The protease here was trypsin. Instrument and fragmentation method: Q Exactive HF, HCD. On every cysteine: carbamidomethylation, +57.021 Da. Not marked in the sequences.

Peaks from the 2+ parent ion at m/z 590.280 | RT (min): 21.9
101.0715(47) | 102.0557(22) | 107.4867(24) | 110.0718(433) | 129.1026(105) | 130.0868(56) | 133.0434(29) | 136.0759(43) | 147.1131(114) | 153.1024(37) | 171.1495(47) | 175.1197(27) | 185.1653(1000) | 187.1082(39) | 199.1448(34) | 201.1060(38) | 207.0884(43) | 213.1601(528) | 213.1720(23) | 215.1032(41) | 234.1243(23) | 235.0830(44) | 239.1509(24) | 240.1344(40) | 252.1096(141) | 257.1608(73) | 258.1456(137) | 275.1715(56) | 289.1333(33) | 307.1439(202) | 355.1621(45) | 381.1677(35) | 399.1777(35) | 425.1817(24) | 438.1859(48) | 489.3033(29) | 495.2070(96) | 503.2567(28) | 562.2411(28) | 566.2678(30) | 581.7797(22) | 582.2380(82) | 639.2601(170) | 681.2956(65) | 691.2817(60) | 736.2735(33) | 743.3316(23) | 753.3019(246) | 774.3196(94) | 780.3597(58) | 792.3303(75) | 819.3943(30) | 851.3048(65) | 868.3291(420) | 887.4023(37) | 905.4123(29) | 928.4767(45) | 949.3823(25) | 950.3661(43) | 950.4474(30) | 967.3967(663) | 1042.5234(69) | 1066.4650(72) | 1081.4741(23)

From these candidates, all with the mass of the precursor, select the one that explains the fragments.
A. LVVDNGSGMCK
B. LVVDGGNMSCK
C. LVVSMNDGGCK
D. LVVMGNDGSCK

A

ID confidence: high
Peak assignments: {"y1-H2O": 129.1026, "y1-NH3": 130.0868, "immonium C(cam)": 133.0434, "y1": 147.1131, "int. VV-CO": 171.1495, "a2": 185.1653, "int. VD-CO": 187.1082, "int. VV": 199.1448, "b2": 213.1601, "int. VD": 215.1032, "y2-H2O": 289.1333, "y2": 307.1439, "y3": 438.1859, "y4": 495.2070, "y5": 582.2380, "y6": 639.2601, "y7-NH3": 736.2735, "y7": 753.3019, "y8-NH3": 851.3048, "y8": 868.3291, "y9-H2O": 949.3823, "y9-NH3": 950.3661, "y9": 967.3967, "y10": 1066.4650}